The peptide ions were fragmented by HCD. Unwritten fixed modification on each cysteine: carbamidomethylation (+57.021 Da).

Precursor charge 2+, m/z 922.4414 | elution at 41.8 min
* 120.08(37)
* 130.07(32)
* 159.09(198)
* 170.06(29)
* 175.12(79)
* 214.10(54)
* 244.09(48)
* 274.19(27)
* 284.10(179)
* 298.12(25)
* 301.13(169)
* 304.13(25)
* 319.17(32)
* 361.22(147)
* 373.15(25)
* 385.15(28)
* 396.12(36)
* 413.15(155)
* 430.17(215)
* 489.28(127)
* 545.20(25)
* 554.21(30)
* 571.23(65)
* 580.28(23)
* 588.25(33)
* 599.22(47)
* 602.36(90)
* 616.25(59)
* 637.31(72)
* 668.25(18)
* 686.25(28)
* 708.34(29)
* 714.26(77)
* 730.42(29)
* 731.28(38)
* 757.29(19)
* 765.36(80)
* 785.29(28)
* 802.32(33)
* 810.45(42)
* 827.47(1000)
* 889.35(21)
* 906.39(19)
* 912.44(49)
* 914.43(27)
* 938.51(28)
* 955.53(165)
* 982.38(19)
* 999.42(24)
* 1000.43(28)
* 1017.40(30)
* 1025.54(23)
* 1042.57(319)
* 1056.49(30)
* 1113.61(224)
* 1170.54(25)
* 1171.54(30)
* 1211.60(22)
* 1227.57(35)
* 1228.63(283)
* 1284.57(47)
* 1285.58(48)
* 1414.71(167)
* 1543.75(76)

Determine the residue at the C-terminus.
Arginine, written R.

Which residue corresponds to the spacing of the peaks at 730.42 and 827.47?
The two peaks differ by 97.05; this matches proline (P), residue mass 97.05.

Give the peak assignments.
- 159.09: immonium W
- 175.12: y1
- 244.09: internal-NE
- 274.19: y2
- 284.10: b2-NH3
- 301.13: b2
- 361.22: y3
- 373.15: internal-WDA
- 413.15: b3-NH3
- 430.17: b3
- 489.28: y4
- 545.20: internal-NEWD
- 599.22: b4-NH3
- 602.36: y5
- 714.26: b5-NH3
- 730.42: y6
- 731.28: b5
- 785.29: b6-NH3
- 802.32: b6
- 810.45: y7-NH3
- 827.47: y7
- 889.35: b7
- 938.51: y8-NH3
- 955.53: y8
- 1017.40: b8
- 1025.54: y9-NH3
- 1042.57: y9
- 1113.61: y10
- 1211.60: y11-NH3
- 1228.63: y11
- 1414.71: y12
- 1543.75: y13

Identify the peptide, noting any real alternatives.
WNEWDASQPQLQSVR
Match confidence: very strong